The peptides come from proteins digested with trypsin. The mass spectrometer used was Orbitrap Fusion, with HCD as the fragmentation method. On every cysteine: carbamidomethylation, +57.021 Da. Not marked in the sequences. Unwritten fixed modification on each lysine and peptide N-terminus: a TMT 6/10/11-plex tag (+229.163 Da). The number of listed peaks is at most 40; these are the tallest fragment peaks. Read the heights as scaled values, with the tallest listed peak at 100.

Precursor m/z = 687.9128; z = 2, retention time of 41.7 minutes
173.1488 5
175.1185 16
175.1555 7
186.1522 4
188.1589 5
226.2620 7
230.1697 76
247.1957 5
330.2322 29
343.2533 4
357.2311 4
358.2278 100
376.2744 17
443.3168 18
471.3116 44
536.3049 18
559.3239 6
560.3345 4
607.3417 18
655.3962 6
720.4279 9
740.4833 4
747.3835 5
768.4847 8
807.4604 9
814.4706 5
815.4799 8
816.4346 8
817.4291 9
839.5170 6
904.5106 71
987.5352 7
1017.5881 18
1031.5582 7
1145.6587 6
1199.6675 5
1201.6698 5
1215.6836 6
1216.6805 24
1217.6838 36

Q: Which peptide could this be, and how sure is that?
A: QLPSLACK (almost certain)

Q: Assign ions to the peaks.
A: intact tag at 230.1697, a1+ at 330.2322, b1+ at 358.2278, y1+ at 376.2744, a2+ at 443.3168, b2+ at 471.3116, y2+ at 536.3049, y3+ at 607.3417, b4+ at 655.3962, y4+ at 720.4279, a5+ at 740.4833, b5+ at 768.4847, y5+ at 807.4604, b6+ at 839.5170, y6+ at 904.5106, y7+ at 1017.5881

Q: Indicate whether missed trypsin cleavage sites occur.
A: No, none.

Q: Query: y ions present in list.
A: y1, y2, y3, y4, y5, y6 and y7.

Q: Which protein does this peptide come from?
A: Lamina-associated polypeptide 2, isoform alpha (TMPO, P42166), residues 512 to 519.